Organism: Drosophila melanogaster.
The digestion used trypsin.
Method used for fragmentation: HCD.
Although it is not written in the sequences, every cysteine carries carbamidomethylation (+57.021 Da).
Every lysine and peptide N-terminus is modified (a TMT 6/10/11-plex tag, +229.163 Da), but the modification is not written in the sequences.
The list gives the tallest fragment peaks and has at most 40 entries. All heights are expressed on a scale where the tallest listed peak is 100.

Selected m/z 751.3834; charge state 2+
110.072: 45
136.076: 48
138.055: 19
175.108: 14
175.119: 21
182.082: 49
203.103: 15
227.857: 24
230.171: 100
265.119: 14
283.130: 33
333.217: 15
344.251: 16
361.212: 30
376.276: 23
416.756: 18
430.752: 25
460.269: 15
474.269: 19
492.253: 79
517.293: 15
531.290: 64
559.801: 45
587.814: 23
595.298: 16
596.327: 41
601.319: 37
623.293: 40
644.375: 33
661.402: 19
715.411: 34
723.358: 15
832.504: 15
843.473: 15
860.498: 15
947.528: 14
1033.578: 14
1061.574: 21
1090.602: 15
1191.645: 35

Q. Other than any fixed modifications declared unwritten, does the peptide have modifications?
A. Modifications to report: none.

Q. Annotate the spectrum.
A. 136.076 immonium Y, 175.108 internal-TT-CO, 182.082 y1, 203.103 internal-TT, 230.171 whole tag, 265.119 y2-H2O, 283.130 y2, 430.752 b5++, 474.269 b6++, 531.290 b7++, 559.801 b8++, 601.319 b9-H2O++, 644.375 b3-NH3, 661.402 b3, 715.411 b4-NH3, 832.504 a5, 843.473 b5-NH3, 860.498 b5, 947.528 b6, 1033.578 a7, 1061.574 b7

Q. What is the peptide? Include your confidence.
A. RFQAQSNGTTY
Posterior probability: 99%

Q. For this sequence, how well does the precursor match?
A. Against the calculated m/z of 751.3835, the error is -0.1 ppm.

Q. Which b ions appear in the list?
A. b3, b5, b6, b7 and b8.

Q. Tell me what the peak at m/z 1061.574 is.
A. At m/z 1061.574: b7, corresponding to the first 7 residues (RFQAQSN), charge 1+.